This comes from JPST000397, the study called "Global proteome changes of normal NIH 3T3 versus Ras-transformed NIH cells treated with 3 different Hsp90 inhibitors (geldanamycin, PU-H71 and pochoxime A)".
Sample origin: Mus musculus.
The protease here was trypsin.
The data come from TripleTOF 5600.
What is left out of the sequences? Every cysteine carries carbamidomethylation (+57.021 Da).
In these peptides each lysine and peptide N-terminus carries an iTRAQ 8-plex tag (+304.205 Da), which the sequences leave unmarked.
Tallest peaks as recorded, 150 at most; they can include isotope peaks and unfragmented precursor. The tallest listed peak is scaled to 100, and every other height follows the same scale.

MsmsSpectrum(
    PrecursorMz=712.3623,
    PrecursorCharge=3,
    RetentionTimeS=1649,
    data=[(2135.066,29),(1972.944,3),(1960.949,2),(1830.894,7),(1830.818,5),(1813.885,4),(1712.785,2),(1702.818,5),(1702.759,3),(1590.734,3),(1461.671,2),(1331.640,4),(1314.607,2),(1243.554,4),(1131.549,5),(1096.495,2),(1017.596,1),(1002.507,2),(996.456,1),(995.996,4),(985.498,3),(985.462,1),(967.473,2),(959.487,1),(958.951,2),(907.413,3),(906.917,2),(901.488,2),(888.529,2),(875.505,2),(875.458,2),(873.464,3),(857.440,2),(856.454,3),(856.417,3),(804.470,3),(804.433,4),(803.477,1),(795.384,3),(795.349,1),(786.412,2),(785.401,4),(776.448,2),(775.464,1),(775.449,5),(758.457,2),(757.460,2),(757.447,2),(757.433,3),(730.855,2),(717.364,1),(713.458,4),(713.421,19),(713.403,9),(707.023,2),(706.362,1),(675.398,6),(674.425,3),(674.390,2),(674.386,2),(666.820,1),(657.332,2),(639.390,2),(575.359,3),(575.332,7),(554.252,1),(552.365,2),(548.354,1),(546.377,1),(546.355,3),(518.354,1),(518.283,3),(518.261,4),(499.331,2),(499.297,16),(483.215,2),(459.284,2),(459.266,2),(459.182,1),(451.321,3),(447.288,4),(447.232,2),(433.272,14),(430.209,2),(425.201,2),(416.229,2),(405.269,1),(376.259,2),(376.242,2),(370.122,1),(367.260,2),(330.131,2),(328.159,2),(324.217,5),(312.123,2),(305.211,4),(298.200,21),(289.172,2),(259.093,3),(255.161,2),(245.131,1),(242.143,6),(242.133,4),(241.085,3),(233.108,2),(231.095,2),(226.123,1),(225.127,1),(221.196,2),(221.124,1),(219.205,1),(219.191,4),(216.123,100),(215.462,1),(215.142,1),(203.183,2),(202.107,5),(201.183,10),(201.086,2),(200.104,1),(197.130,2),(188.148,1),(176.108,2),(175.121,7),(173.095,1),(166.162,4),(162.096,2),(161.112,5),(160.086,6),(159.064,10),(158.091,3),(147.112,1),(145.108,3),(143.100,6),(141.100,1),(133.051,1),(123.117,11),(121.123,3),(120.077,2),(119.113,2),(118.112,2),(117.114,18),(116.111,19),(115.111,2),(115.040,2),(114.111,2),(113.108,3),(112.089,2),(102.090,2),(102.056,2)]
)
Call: QLEEAEEEAQRANASR, probability 0.99
Modified residues: only the fixed ones
Elemental formula: C79[13C]7H143N28[15N]O34
Calculated mass: 2134.0557 Da
Bonds covered: 9 of 15
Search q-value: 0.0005
Species: Mus musculus
Order not shown by the fragments: A5-E6, A9-A12, N13-S15
Interpreted peaks:
imm E 102.056
reporter 113.108
reporter 114.111
reporter 115.111
reporter 116.111
reporter 117.114
reporter 118.112
reporter 119.113
y1-NH3+ 158.091
y1+ 175.121
whole tag 305.211
y4-NH3+ 430.209
b1+ 433.272
y4+ 447.232
b2+ 546.355
b3+ 675.398
parent-H2O+++ 706.362
a4+ 776.448
y7-NH3+ 785.401
b4+ 804.433
y8+ 873.464
y9+ 1002.507
y10+ 1131.549
y11-NH3+ 1243.554
y12-NH3+ 1314.607
y12+ 1331.640
b15+ 1960.949
parent+ 2135.066